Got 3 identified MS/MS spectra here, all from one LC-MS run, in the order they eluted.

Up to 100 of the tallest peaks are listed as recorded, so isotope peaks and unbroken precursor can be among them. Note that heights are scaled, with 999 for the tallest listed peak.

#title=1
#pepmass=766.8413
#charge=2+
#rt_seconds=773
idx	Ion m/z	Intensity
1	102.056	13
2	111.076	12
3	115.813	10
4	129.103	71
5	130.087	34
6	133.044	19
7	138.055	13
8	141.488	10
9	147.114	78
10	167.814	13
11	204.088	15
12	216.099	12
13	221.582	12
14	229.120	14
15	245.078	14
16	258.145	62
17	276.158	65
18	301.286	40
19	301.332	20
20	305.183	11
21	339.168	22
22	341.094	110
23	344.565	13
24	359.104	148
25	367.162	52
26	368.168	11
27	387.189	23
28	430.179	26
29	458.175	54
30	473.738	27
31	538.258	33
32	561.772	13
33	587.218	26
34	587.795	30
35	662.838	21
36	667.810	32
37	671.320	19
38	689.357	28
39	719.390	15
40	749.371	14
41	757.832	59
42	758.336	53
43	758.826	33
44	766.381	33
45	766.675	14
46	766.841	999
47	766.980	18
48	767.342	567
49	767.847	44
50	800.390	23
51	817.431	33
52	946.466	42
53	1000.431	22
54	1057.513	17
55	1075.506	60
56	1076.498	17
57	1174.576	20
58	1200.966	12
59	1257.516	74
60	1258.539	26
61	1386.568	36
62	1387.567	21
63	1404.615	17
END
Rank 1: (-17.03)-QSC(+57.02)VEEQRQEEK (prob. 0.99)
Peak identities: 102.056 -> immonium E; 129.103 -> y(1)-H2O+; 130.087 -> y(1)-NH3+; 133.044 -> immonium C(cam); 147.114 -> y(1)+; 229.120 -> internal VE; 258.145 -> y(2)-H2O+; 276.158 -> y(2)+; 341.094 -> b(3)-H2O+; 359.104 -> b(3)+; 387.189 -> y(3)-H2O+; 430.179 -> a(4)+; 458.175 -> b(4)+; 473.738 -> y(7)++; 538.258 -> y(8)++; 587.218 -> b(5)+; 587.795 -> y(9)++; 667.810 -> y(10)++; 689.357 -> y(5)+; 757.832 -> p-H2O++; 758.336 -> p-H2O++ M+1; 766.841 -> p++; 767.342 -> p++ M+1; 767.847 -> p++ M+2; 800.390 -> y(6)-NH3+; 817.431 -> y(6)+; 946.466 -> y(7)+; 1000.431 -> b(8)+; 1075.506 -> y(8)+; 1174.576 -> y(9)+; 1257.516 -> b(10)+; 1386.568 -> b(11)+; 1387.567 -> b(11)+ M+1; 1404.615 -> y(11)-NH3+

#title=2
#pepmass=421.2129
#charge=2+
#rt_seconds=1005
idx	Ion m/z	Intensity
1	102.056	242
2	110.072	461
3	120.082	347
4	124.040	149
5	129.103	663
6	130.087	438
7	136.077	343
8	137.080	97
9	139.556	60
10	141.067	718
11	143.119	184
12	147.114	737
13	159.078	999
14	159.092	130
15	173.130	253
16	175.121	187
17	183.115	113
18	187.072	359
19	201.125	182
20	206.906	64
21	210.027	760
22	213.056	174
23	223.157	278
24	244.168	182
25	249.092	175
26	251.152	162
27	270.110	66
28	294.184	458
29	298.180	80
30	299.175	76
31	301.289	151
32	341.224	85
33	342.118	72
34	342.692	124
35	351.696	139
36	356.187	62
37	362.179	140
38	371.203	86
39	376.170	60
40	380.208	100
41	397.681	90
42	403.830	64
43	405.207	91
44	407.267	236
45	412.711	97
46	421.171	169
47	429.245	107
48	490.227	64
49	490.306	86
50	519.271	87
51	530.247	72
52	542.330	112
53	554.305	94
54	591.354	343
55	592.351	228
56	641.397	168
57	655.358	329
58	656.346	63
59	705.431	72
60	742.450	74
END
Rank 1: GETM(+15.99)IFK (prob. 0.99)
Peak identities: 102.056 -> immonium E; 120.082 -> immonium F; 129.103 -> y(1)-H2O+; 130.087 -> y(1)-NH3+; 147.114 -> y(1)+; 159.078 -> a(2)+; 187.072 -> b(2)+; 270.110 -> b(3)-H2O+; 294.184 -> y(2)+; 362.179 -> internal TM(+15.99)I; 407.267 -> y(3)+; 490.306 -> y(4)-CH4SO+; 554.305 -> y(4)+; 591.354 -> y(5)-CH4SO+; 655.358 -> y(5)+

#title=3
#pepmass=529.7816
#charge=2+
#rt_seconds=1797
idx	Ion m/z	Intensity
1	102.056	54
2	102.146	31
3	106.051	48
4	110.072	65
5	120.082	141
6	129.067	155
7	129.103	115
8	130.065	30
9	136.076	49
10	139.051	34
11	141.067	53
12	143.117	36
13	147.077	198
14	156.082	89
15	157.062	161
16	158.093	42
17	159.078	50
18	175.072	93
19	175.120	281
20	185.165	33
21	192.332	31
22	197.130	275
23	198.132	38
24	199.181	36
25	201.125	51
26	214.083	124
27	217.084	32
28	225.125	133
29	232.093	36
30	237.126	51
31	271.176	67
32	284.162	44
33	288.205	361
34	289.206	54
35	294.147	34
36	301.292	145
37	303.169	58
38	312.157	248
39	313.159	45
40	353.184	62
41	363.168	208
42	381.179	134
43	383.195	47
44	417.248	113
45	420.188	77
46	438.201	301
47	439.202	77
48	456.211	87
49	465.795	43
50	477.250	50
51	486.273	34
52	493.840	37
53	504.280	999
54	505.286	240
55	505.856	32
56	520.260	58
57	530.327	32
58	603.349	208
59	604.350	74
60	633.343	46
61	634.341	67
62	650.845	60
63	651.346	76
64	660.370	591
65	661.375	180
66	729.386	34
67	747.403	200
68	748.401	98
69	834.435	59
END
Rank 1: (-17.03)-QLSSGVSEIR (prob. 0.99)
Peak identities: 102.056 -> immonium E; 147.077 -> internal SS-CO; 157.062 -> internal SS-H2O; 158.093 -> y(1)-NH3+; 175.072 -> internal SS; 175.120 -> y(1)+; 197.130 -> a(2)+; 198.132 -> a(2)+ M+1; 201.125 -> internal LS; 214.083 -> internal SSG-H2O; 217.084 -> internal SE; 225.125 -> b(2)+; 232.093 -> internal SSG; 271.176 -> y(2)-NH3+; 284.162 -> a(3)+; 288.205 -> y(2)+; 289.206 -> y(2)+ M+1; 294.147 -> b(3)-H2O+; 312.157 -> b(3)+; 313.159 -> b(3)+ M+1; 381.179 -> b(4)-H2O+; 417.248 -> y(3)+; 438.201 -> b(5)-H2O+; 439.202 -> b(5)-H2O+ M+1; 456.211 -> b(5)+; 486.273 -> y(4)-H2O+; 504.280 -> y(4)+; 505.286 -> y(4)+ M+1; 603.349 -> y(5)+; 604.350 -> y(5)+ M+1; 660.370 -> y(6)+; 661.375 -> y(6)+ M+1; 729.386 -> y(7)-H2O+; 747.403 -> y(7)+; 748.401 -> y(7)+ M+1; 834.435 -> y(8)+

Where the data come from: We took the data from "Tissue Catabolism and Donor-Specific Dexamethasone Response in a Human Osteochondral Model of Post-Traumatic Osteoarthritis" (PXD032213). Taxonomy: Homo sapiens. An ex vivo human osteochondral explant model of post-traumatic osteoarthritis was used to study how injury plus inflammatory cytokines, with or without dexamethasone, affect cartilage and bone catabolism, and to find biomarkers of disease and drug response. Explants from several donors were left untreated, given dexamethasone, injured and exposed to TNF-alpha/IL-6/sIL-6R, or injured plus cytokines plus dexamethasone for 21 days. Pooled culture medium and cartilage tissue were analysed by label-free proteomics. Recorded for this sample: material: explant culture medium; clinical group: normal (Collins grade 0-1); treatment: mechanical injury + TNF-alpha/IL-6/sIL-6R; dose: 60% strain impact; 25 ng/mL TNF-alpha + 50 ng/mL IL-6 + 250 ng/mL sIL-6R; time: pooled medium days 3-21; medium: low-glucose phenol red-free DMEM. Enzymatic digestion was performed using trypsin. Acquisition: HCD on Q Exactive HF-X.